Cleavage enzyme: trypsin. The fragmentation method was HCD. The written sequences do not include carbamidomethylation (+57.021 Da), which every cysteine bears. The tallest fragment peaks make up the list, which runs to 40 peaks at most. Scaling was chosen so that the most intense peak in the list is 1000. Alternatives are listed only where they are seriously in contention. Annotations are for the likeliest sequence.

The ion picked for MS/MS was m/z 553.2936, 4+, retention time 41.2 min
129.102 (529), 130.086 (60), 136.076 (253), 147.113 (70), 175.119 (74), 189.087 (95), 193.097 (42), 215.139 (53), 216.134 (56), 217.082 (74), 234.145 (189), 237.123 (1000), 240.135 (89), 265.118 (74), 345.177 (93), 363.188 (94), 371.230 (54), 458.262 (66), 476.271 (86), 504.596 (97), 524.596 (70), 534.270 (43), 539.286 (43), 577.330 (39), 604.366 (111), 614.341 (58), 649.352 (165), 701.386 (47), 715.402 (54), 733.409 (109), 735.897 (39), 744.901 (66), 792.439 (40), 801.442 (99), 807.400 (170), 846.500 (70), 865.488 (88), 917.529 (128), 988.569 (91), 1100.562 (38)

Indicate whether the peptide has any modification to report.
No modification to report.

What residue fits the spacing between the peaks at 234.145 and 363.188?
They sit 129.043 apart, and that matches glutamate (E) (residue mass 129.043).

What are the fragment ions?
147.113 y1
234.145 y2
363.188 y3
476.271 y4
604.366 y5
733.409 y6
846.500 y7
917.529 y8
988.569 y9
744.901 y13 2+
801.442 y14 2+
865.488 y15 2+
577.330 y15 3+
649.352 y17 3+
265.118 b2
129.102 y1-H2O
130.086 y1-NH3
216.134 y2-H2O
345.177 y3-H2O
458.262 y4-H2O
715.402 y6-H2O
735.897 y13-H2O 2+
792.439 y14-H2O 2+
237.123 a2
189.087 internal SE-CO
217.082 internal SE
371.230 internal EKL
136.076 Imm-Y

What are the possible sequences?
1) TYSEKLDKEQAALEKIESK, 99%

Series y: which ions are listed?
y1, y2, y3, y4, y5, y6, y7, y8, y9, y13, y14, y15 and y17.

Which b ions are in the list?
b2.

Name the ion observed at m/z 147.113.
m/z 147.113, ion y1, the last residue (K), charge 1+.